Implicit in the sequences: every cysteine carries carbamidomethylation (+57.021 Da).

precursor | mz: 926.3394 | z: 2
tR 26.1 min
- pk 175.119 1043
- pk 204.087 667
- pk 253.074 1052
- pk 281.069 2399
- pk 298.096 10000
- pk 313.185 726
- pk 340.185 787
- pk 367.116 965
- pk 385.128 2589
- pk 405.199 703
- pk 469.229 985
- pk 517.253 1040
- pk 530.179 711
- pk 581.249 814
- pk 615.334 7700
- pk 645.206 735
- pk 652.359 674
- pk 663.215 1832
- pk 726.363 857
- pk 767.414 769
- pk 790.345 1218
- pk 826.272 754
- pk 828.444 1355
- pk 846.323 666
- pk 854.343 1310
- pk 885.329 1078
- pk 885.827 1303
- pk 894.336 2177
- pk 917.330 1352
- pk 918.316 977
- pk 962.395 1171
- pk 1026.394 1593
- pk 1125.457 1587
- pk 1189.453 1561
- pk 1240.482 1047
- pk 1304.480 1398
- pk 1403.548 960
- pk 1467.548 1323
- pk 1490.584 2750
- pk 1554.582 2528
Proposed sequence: CHSYDYGDTGDM(ox)VCR
Reliability: 0.99
Could also be: none found
Chemical formula: C73H106N22O29S3
Monoisotopic mass: 1850.6658 Da
Error: -0.8 ppm
Bond coverage: 9 of 14
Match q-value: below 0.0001
Neutral mass: 1850.664 Da
Residues the ladder does not order: G7-D8, T9-D11, M12-C14
What each peak is:
m/z 175.119: y1
m/z 298.096: b2
m/z 367.116: b3-H2O
m/z 385.128: b3
m/z 517.253: y4-CH4SO
m/z 530.179: b4-H2O
m/z 581.249: y4
m/z 645.206: b5-H2O
m/z 663.215: b5
m/z 790.345: y7-CH4SO
m/z 826.272: b6
m/z 846.323: y14^2+
m/z 854.343: y7
m/z 894.336: p-CH4SO^2+
m/z 917.330: p-H2O^2+
m/z 962.395: y9-CH4SO
m/z 1026.394: y9
m/z 1125.457: y10-CH4SO
m/z 1189.453: y10
m/z 1240.482: y11-CH4SO
m/z 1304.480: y11
m/z 1403.548: y12-CH4SO
m/z 1467.548: y12
m/z 1490.584: y13-CH4SO
m/z 1554.582: y13

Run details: The sample analysed here came from Nasonia vitripennis. Proteins were subjected to digestion with trypsin. The instrument was Q Exactive HF.